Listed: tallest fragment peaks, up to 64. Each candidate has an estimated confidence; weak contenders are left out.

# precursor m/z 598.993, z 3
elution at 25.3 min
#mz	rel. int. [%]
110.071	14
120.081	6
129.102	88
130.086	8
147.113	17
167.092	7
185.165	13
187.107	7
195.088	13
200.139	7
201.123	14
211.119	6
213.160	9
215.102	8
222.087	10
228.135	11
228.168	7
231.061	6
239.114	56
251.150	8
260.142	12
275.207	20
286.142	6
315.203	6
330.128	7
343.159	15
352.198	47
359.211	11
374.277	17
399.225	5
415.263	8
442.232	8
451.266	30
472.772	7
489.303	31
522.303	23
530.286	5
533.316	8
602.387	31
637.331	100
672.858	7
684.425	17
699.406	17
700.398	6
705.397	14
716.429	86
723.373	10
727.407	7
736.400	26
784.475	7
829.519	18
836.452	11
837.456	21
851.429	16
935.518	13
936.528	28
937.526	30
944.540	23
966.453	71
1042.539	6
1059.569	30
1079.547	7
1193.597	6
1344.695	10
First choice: THLVADVDDINIDVKK, 0.99
Modified residues: none
Matched intensity: 78%
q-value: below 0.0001
Annotation:
147.113,y1+ +K
275.207,y2+ +K
374.277,y3+ +V
489.303,y4+ +D
602.387,y5+ +I
716.429,y6+ +N
829.519,y7+ +I
415.263,y7++
944.540,y8+ +D
472.772,y8++
1059.569,y9+ +D
530.286,y9++
1344.695,y12+ +ADV
672.858,y12++
239.114,b2+ +TH
352.198,b3+ +L
451.266,b4+ +V
522.303,b5+ +A
637.331,b6+ +D
736.400,b7+ +V
851.429,b8+ +D
966.453,b9+ +D
1079.547,b10+ +I
129.102,y1-H2O+
130.086,y1-NH3+
699.406,y6-NH3+
1042.539,y9-NH3+
211.119,a2+
185.165,internal-LV-CO
187.107,internal-DV-CO
200.139,internal-IN-CO
213.160,internal-LV
215.102,internal-DV
228.135,internal-IN
231.061,internal-DD
251.150,internal-HL
286.142,internal-VAD
330.128,internal-DVD
343.159,internal-DIN
399.225,internal-LVAD
442.232,internal-NIDV
110.071,immonium H
Looks chimeric with: MKVLSSLASMK [z=2] - b2+ 260.142, b3+ 359.211, y7+ 723.373, y8+ 836.452, y9+ 935.518

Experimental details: The specimen is from Akkermansia muciniphila ATCC BAA-835. Sample details: strain: MucT (ATCC BAA-835); material: cells; medium: basal medium; treatment: vehicle control; time: 12 h. Proteins were subjected to digestion with trypsin. Instrument: Orbitrap Exploris 480, HCD.